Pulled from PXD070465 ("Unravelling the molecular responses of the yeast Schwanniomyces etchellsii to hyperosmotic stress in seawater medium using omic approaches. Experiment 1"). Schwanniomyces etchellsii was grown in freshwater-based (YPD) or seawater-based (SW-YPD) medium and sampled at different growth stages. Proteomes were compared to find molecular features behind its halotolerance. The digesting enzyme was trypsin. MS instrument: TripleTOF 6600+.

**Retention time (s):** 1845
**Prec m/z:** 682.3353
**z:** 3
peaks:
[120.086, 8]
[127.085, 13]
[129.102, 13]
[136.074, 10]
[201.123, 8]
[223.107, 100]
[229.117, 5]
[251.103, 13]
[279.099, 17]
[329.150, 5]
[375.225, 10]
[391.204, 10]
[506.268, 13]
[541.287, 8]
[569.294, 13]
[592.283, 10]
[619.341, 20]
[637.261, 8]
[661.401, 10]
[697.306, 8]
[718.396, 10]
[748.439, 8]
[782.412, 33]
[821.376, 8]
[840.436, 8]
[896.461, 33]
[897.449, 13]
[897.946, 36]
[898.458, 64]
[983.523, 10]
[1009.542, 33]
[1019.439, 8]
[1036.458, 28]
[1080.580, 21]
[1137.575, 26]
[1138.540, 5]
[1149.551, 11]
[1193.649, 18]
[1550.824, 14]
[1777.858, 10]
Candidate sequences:
* SYDEDNKLAINYLMDLK (99%)
Modified residues: none; Elemental formula: C90H141N21O31S; Calculated monoisotopic mass: 2043.9823 Da; Precursor error: +0.9 ppm; Bonds covered: 12 of 16; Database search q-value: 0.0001; Residues whose order the peaks leave open: S1-Y2, N6-K7, D15-K17
Interpreted peaks:
| m/z | ion |
|---|---|
| 129.10 | y1-H2O |
| 136.07 | immonium Y |
| 201.12 | int DL-CO |
| 223.11 | a2 |
| 229.12 | int DL |
| 251.10 | b2 |
| 279.10 | int YD |
| 375.23 | y3 |
| 506.27 | y4 |
| 619.34 | y5 |
| 718.40 | y12 2+ |
| 782.41 | y6 |
| 840.44 | y14 2+ |
| 896.46 | y7 |
| 897.95 | y15 2+ |
| 1009.54 | y8 |
| 1019.44 | b9-NH3 |
| 1036.46 | b9 |
| 1080.58 | y9 |
| 1149.55 | b10 |
| 1193.65 | y10 |
| 1550.82 | y13 |
| 1777.86 | y15-NH3 |